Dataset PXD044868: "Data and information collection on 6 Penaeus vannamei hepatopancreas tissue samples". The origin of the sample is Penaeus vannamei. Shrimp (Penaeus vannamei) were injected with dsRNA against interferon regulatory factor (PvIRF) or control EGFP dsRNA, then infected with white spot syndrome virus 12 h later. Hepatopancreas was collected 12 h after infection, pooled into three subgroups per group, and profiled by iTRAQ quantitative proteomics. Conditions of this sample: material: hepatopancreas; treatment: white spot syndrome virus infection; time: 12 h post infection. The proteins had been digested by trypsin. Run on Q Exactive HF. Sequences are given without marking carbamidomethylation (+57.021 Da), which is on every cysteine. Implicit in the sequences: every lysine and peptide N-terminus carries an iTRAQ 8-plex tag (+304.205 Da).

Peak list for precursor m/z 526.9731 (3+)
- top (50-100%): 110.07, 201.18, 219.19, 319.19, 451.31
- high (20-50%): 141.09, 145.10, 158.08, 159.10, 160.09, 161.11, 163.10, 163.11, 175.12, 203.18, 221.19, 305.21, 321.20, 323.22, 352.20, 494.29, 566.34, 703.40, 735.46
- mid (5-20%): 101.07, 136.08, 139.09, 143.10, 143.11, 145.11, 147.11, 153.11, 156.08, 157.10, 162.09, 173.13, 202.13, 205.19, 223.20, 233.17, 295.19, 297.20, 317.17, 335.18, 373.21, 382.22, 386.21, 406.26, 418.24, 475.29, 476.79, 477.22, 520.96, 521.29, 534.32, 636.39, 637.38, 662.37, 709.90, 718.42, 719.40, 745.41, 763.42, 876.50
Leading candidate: TQQTIHDK, 99%
Mods: only the fixed ones
Mass error: -0.8 ppm
Share of listed intensity explained: 28%
Cleavages seen: 7 of 7
Precursor neutral mass: 1577.897 Da
Cleavage: one end was not made by the enzyme
Peak identities:
  101.07 imm. Q
  110.07 imm. H
  352.20 y3(2+)
  406.26 b1
  451.31 y1
  520.96 prec-H2O(3+)
  521.29 prec-NH3(3+)
  534.32 b2
  566.34 y2
  662.37 b3
  703.40 y3
  745.41 b4-H2O
  763.42 b4
  876.50 b5